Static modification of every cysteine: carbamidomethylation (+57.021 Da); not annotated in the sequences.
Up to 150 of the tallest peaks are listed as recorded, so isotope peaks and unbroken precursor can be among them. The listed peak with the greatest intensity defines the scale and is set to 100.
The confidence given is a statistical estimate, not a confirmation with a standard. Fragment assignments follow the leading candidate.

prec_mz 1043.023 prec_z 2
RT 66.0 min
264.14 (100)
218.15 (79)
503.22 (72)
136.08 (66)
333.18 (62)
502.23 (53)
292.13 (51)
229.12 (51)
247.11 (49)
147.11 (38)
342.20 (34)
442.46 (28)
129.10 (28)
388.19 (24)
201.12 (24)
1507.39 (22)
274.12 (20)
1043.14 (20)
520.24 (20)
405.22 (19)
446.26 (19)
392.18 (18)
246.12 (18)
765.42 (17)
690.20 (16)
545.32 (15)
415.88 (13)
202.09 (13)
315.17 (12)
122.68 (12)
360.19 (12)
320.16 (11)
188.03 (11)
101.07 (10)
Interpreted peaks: 147.11 = y1; 218.15 = y2; 333.18 = y3; 446.26 = y4; 545.32 = y5; 765.42 = y7; 292.13 = b2; 405.22 = b3; 520.24 = b4; 129.10 = y1-H2O; 201.12 = y2-NH3; 315.17 = y3-H2O; 274.12 = b2-H2O; 388.19 = b3-NH3; 502.23 = b4-H2O; 503.22 = b4-NH3; 101.07 = a1; 264.14 = a2; 229.12 = internal ID; 320.16 = internal GYV; 342.20 = internal IDL; 392.18 = internal YID; 136.08 = Imm-Y
Peptide call: QYIDLINNQSMGYVIDAK
Estimated probability: 0.99
PTMs: none | Elemental formula: C92H145N23O30S | Calculated monoisotopic mass: 2084.0248 Da | Intensity explained: 80% | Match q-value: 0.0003 | Neutral mass: 2084.031 Da

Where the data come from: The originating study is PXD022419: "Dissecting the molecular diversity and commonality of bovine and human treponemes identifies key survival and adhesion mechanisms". Experimental condition: material: cell pellet. Protease used: trypsin. Acquired on Q Exactive.